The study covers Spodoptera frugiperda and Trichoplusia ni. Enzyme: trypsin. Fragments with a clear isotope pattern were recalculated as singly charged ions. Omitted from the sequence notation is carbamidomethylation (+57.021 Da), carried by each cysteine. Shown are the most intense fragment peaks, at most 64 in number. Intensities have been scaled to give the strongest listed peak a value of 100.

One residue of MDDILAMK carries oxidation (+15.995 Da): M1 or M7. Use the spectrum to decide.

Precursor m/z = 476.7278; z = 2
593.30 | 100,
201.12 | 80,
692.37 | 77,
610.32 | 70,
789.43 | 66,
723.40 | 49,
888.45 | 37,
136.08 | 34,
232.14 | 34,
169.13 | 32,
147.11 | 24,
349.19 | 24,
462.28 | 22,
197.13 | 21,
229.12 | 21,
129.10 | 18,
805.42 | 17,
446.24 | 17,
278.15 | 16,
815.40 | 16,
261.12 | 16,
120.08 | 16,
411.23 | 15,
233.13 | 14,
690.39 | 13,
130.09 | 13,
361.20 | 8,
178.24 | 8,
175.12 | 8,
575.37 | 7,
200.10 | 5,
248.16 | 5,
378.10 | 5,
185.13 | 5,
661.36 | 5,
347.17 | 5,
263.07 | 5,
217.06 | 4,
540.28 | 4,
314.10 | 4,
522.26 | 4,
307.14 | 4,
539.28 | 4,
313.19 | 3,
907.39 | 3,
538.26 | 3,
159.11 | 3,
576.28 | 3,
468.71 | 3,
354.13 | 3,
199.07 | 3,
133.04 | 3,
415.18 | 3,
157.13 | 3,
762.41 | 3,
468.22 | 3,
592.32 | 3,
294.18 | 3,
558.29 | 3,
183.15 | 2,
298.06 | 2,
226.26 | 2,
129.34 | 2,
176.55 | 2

The assignment to M1 agrees with y3 at 349.19, y4 at 462.28 and y7 at 805.42, while the assignment to M7 does not. With the modification at M1, the peptide reads M(ox)DDILAMK.

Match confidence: 0.99
Peak annotations: 129.10 (y1-18); 130.09 (y1-17); 147.11 (y1); 199.07 (b2-64); 261.12 (y2-17); 263.07 (b2); 278.15 (y2); 314.10 (b3-64); 349.19 (y3); 378.10 (b3); 462.28 (y4); 468.22 (p-17^2); 575.37 (y5); 690.39 (y6); 805.42 (y7)